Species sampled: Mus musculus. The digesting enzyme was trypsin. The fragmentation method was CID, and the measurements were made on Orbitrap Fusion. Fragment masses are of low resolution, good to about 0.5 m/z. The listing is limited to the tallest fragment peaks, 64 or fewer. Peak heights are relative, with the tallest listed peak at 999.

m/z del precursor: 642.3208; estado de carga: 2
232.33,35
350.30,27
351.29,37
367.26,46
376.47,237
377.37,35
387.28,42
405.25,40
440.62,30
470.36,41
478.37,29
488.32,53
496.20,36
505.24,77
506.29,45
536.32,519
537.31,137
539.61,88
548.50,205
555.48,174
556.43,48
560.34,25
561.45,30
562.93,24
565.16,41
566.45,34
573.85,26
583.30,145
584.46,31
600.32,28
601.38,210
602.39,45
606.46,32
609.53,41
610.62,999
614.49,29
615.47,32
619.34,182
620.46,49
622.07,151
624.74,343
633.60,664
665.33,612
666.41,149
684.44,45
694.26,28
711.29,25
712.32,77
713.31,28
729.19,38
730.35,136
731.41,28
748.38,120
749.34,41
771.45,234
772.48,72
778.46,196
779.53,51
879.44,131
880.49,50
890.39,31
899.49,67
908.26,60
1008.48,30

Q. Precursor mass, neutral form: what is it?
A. From (m/z − 1.00728) × 2 we get 1282.627 Da.

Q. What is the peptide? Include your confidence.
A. TSSETLEC(+57.02)K(+229.16)
Probability correct: 99%

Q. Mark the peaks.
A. {"y1+": 376.47, "y1+ isotope": 377.37, "b4+": 405.25, "b5-H2O+": 488.32, "y2+": 536.32, "y2+ isotope": 537.31, "y7++": 548.50, "b6-H2O+": 601.38, "b6-H2O+ isotope": 602.39, "b6+": 619.34, "b6+ isotope": 620.46, "prec-H2O++": 633.60, "y3+": 665.33, "y3+ isotope": 666.41, "b7-H2O+": 730.35, "b7-H2O+ isotope": 731.41, "b7+": 748.38, "b7+ isotope": 749.34, "y4+": 778.46, "y4+ isotope": 779.53, "y5+": 879.44, "b8-H2O+": 890.39, "y6+": 1008.48}

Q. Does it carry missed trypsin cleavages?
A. No missed sites.

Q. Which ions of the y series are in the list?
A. y1, y2, y3, y4, y5, y6 and y7.

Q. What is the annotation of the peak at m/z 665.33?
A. The peak at m/z 665.33 is the ion y3+, which here means the last 3 residues (ECK), charge 1+.

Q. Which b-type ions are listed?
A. b4, b6 and b7.